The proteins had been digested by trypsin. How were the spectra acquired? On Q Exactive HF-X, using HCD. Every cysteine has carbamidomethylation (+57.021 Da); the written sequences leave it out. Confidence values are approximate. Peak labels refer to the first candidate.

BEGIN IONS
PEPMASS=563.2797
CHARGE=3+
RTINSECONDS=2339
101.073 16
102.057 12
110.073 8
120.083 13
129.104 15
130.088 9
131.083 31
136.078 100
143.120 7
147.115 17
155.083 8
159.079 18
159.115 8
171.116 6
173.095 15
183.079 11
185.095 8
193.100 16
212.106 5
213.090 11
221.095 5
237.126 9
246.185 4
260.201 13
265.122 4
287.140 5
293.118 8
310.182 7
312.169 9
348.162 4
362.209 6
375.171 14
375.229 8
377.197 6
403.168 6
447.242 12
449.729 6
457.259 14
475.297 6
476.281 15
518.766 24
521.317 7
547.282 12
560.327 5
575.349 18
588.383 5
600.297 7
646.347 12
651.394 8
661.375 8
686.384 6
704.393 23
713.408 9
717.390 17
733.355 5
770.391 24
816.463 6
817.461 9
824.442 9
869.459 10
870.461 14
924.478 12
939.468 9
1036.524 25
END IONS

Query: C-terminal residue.
K, that is, lysine.

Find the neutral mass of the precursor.
1686.817 Da, found by subtracting 1.00728 from the m/z and multiplying the difference by 3.

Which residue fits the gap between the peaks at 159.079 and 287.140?
The distance between the peaks is 128.061, which fits the residue mass of glutamine (Q), 128.059.

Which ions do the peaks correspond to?
imm. Q	101.073
imm. H	110.073
y1-H2O	129.104
y1-NH3	130.088
a2	131.083
imm. Y	136.078
y1	147.115
b2	159.079
b3	287.140
y2	310.182
y3	447.242
y8^2+	518.766
y4	560.327
y9^2+	600.297
y5	661.375
y6	824.442
y7	939.468
y8	1036.524

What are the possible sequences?
SAQTTYPDYTIHYK
Confidence: very high, 99%
Probably co-isolated: RVSNPSEVVAVGDEVK (3+), giving y2 246.185, y3 375.229, b4 457.259, y5 547.282, y6 646.347, y7 717.390, b7 770.391, y8 816.463, b8 869.459